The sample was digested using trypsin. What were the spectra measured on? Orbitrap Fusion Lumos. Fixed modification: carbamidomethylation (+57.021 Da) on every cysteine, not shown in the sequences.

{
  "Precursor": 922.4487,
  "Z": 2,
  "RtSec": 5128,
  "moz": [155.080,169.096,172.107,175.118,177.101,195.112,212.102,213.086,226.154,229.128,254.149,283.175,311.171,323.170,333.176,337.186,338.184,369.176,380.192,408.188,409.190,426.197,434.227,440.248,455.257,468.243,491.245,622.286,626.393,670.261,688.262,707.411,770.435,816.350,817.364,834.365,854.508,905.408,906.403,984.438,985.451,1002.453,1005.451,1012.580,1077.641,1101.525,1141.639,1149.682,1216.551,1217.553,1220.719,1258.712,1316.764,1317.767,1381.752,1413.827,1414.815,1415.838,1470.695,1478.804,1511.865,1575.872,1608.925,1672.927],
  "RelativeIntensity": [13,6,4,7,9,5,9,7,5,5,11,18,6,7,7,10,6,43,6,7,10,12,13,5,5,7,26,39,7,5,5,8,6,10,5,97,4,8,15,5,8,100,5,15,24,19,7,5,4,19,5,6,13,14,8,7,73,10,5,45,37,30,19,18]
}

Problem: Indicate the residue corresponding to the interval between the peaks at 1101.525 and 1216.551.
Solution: Gap: 115.026 | Match: aspartate (D) | Residue mass: 115.027

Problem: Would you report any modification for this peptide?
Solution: None.

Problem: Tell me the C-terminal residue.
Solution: Residue: lysine (K).

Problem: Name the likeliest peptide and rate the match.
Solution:
#1 GFIGPGVDVPAPDMGTGEK [0.99]

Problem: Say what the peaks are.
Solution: 333.176 [y3], 434.227 [y4], 491.245 [y5], 622.286 [y6], 834.365 [y8], 905.408 [y9], 1002.453 [y10], 1101.525 [y11], 1216.551 [y12], 816.350 [y8-H2O], 984.438 [y10-H2O], 177.101 [a2], 212.102 [int GPG], 254.149 [int PGV], 311.171 [int GPGV], 369.176 [int PGVD], 468.243 [int PGVDV]

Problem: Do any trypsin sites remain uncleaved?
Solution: No missed cleavages.

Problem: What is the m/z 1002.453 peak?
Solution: For m/z 1002.453, the assignment is y10: the last 10 residues (PAPDMGTGEK), charge 1+.

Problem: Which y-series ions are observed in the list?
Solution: y3, y4, y5, y6, y8, y9, y10, y11 and y12.